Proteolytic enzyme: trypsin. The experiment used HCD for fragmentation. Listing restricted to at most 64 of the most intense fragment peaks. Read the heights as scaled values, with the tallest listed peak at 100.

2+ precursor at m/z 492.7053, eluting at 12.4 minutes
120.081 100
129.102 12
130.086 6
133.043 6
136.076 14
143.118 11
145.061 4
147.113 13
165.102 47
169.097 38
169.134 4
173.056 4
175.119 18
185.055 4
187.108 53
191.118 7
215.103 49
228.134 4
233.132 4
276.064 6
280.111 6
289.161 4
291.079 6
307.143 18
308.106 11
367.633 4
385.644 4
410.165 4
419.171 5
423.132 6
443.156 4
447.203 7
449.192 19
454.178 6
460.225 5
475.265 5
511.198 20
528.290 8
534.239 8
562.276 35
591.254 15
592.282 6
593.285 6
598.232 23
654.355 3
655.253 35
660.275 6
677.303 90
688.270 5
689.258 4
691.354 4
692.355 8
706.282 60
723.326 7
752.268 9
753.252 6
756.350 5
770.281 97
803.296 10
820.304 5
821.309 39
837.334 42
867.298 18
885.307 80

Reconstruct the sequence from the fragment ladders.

For precursor m/z 492.7053 and charge 2+: neutral mass 983.396 Da.

y series, C-terminal end first, starting from the mass of water plus a proton (19.018):
y1 175.119: +156.101 = R
y2 289.161: +114.042 = N
y3 449.192: +160.031 = C(+57.02)
y4 562.276: +113.084 = L/I
y5 677.303: +115.027 = D
y6 837.334: +160.031 = C(+57.02)
MH+ - last y ion: 147.07 = F

In the b series, reading runs from the N-terminus and begins at a proton (1.007):
b2 308.106: +307.099 = tentatively C(+57.02) + F, order unknown
b3 423.132: +115.026 = D

The spectrum is assigned to FC[Carbamidomethyl]DLC[Carbamidomethyl]NR, calculated mass 983.395 Da. These steps cannot tell L from I.

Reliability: 99%
Marked peaks: 175.119 (y1), 289.161 (y2), 449.192 (y3), 562.276 (y4), 677.303 (y5), 837.334 (y6), 419.171 (y6^2+), 308.106 (b2), 423.132 (b3), 660.275 (y5-NH3), 820.304 (y6-NH3), 410.165 (y6-H2O^2+), 280.111 (a2), 120.081 (Imm-F), 133.043 (Imm-C(cam))